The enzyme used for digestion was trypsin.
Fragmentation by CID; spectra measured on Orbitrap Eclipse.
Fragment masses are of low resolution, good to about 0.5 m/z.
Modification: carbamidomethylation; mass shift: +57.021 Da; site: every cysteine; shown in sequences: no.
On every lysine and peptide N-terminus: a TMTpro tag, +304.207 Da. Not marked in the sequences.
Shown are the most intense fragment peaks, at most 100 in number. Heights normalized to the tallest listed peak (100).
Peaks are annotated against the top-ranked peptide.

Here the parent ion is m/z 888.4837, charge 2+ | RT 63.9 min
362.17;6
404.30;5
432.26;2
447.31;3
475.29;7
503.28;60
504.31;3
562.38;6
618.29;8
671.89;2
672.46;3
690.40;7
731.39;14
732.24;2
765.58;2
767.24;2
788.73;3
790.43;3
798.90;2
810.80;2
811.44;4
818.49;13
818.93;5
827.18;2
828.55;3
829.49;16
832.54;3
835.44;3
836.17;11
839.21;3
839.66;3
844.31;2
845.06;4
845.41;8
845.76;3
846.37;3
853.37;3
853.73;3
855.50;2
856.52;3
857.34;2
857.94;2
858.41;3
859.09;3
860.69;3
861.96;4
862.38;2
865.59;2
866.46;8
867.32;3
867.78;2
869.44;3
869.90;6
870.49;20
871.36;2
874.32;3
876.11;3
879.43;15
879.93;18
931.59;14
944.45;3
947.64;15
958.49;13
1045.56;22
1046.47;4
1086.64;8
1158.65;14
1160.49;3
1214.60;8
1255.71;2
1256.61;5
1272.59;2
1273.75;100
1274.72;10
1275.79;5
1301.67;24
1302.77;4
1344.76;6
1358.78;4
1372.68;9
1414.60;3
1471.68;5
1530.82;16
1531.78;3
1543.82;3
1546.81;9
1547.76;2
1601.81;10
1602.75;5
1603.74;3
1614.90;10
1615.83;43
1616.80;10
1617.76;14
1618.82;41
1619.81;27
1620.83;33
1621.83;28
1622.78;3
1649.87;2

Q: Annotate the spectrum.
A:
432.26,y4
503.28,y5 +A
618.29,y6 +D
731.39,y7 +I
845.41,y8 +N
958.49,y9 +L
1086.64,y10 +Q
1214.60,y11 +Q
1301.67,y12 +S
362.17,b1 +G
475.29,b2 +L
562.38,b3 +S
690.40,b4 +Q
818.49,b5 +Q
931.59,b6 +L
1045.56,b7 +N
1158.65,b8 +I
1273.75,b9 +D
1344.76,b10 +A
1530.82,b12 +GE
1601.81,b13 +A
672.46,b4-H2O
1255.71,b9-H2O
1256.61,b9-NH3
447.31,a2
790.43,a5
879.43,prec-H2O 2+
504.31,y5 13C
732.24,y7 13C
1046.47,b7 13C
1274.72,b9 13C
1302.77,y12 13C
1531.78,b12 13C
1602.75,b13 13C

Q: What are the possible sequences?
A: GLSQQLNIDAGEAR, 99%

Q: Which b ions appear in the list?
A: b1, b2, b3, b4, b5, b6, b7, b8, b9, b10, b12 and b13.

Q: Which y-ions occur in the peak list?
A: y4, y5, y6, y7, y8, y9, y10, y11 and y12.

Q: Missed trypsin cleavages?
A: There are none.